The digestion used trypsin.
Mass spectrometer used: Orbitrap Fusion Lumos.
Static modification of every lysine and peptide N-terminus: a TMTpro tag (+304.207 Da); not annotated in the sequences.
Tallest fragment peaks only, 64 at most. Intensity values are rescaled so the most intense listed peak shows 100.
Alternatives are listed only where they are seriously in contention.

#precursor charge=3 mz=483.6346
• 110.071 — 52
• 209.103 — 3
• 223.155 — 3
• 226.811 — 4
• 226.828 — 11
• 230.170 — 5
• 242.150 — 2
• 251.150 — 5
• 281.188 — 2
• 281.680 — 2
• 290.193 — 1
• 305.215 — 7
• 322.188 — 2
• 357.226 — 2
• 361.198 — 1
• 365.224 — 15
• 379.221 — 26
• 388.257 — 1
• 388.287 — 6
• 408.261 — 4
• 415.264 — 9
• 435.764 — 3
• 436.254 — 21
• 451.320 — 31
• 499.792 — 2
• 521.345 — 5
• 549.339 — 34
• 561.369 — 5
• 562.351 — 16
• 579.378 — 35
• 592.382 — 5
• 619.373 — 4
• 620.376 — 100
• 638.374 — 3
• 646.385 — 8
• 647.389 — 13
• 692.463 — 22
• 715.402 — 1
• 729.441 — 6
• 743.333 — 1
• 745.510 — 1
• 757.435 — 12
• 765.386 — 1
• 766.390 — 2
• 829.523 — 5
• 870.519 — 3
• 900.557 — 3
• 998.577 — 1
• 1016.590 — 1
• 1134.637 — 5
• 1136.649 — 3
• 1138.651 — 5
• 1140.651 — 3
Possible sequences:
#1 MIAHLQK (firm, 99%)
Molecular formula: C53[13C]14H115N13[15N]4O15S | Monoisotopic mass: 1447.8830 Da | Cleavages seen: 6 of 6
Interpreted peaks: 110.071: imm. H, 209.103: internal AH, 223.155: internal HL-CO, 242.150: internal LQ, 251.150: internal HL, 281.680: y2-NH3++, 290.193: y2++, 305.215: tag ion, 322.188: internal IAH, 379.221: b4++, 408.261: a1, 415.264: y4++, 435.764: b5++, 436.254: b1, 451.320: y1, 499.792: b6++, 521.345: a2, 549.339: b2, 561.369: y2-H2O, 562.351: y2-NH3, 579.378: y2, 592.382: a3, 620.376: b3, 692.463: y3, 729.441: a4, 757.435: b4, 829.523: y4, 870.519: b5, 900.557: y5, 998.577: b6